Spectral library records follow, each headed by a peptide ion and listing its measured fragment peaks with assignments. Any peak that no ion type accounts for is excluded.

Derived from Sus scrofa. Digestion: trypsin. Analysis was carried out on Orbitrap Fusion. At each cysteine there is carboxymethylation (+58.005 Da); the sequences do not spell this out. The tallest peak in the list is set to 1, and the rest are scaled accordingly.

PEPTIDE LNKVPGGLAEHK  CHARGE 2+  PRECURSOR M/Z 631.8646
- {129.1029, 0.208} = y1-18
- {228.1358, 0.066} = b2
- {243.1469, 0.037} = NK internal
- {266.1636, 0.034} = y2-18
- {284.1736, 0.065} = y2
- {338.2210, 0.039} = b3-18
- {339.2064, 0.083} = b3-17
- {342.2176, 0.033} = NKV internal
- {356.2327, 0.131} = b3
- {404.7227, 0.029} = y8^2
- {437.2918, 0.098} = b4-18
- {438.2777, 0.046} = b4-17
- {455.3022, 0.434} = b4
- {484.2560, 0.032} = y4
- {525.2726, 0.074} = PGGLAE internal
- {711.3813, 0.044} = y7
- {790.4293, 0.106} = y8-18
- {808.4396, 1.000} = y8
- {907.5093, 0.140} = y9
Probability: 99%

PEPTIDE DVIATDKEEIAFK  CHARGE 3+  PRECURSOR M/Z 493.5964
- {129.1021, 0.162} = y1-18
- {130.0862, 0.065} = y1-17
- {147.1125, 0.145} = y1
- {157.1335, 0.096} = IA-28 internal
- {185.1282, 0.090} = IA internal
- {187.1075, 1.000} = a2
- {215.1023, 0.204} = b2
- {294.1811, 0.126} = y2
- {365.2183, 0.063} = y3
- {432.7457, 0.056} = y7^2
- {540.7814, 0.298} = y9^2
- {567.2948, 0.132} = y10-18^2
- {576.2997, 0.521} = y10^2
- {623.8371, 0.083} = y11-18^2
- {632.8416, 0.602} = y11^2
- {718.3834, 0.044} = y6-18
- {736.3829, 0.124} = y6
- {864.4764, 0.093} = y7
- {979.5015, 0.103} = y8
- {1080.5483, 0.118} = y9
Probability: 99%